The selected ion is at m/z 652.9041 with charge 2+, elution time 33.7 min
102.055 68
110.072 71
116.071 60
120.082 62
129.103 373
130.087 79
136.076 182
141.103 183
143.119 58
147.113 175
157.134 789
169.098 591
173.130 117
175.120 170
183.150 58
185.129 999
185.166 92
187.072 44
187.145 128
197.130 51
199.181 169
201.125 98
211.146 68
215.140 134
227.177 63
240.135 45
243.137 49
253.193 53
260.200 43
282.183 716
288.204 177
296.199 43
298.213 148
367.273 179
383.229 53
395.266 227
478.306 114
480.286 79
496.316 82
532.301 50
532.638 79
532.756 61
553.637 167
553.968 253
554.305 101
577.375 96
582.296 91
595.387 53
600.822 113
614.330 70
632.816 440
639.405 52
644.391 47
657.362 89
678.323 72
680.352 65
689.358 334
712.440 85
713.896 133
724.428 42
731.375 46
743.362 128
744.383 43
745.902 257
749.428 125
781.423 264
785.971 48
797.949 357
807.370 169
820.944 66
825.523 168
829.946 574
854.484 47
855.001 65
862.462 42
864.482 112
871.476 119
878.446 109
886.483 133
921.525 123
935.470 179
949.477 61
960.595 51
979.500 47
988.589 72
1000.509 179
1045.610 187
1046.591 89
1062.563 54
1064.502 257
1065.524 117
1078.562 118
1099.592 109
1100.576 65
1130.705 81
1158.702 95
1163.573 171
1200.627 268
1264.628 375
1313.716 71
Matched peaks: {"102.06": "immonium E", "129.10": "y1-H2O", "130.09": "y1-NH3", "136.08": "immonium Y", "147.11": "y1", "173.13": "a2", "201.13": "b2", "260.20": "y2", "480.29": "y4", "644.39": "prec-NH3²⁺", "712.44": "b6", "825.52": "b7", "960.60": "a8", "988.59": "b8", "1045.61": "b9", "1130.71": "a10", "1158.70": "b10"}
Assignment: SLRELLIYGLK 90%
Error: +5.6 ppm | Explained intensity: 13% | Protein match: Hydroxylamine reductase (hcp, A0A8S0W699) | Residues: 144-154 | Neutral mass: 1303.794 Da | Order not shown by the fragments: S1-L2, R3-L6
Probably co-isolated: ALLPALITVEKEM[Oxidation]NELR/3 at m/z 652.70, with y1 175.12, b2 185.13, y2 288.20, b3 298.21, b4 395.27, y6 807.37, y7 935.47, y9 1163.57, y10 1264.63

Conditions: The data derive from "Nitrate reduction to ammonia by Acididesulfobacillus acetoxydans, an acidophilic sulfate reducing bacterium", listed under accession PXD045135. Organism: Acididesulfobacillus acetoxydans. Recorded for this sample: strain: DSM 29876; material: cells; medium: anoxic basal medium with glycerol and yeast extract; time: mid-exponential phase; treatment: nitrate as electron acceptor (20 mM nitrate). Protease used: trypsin. MS instrument: Orbitrap Exploris 480 | fragmentation: HCD.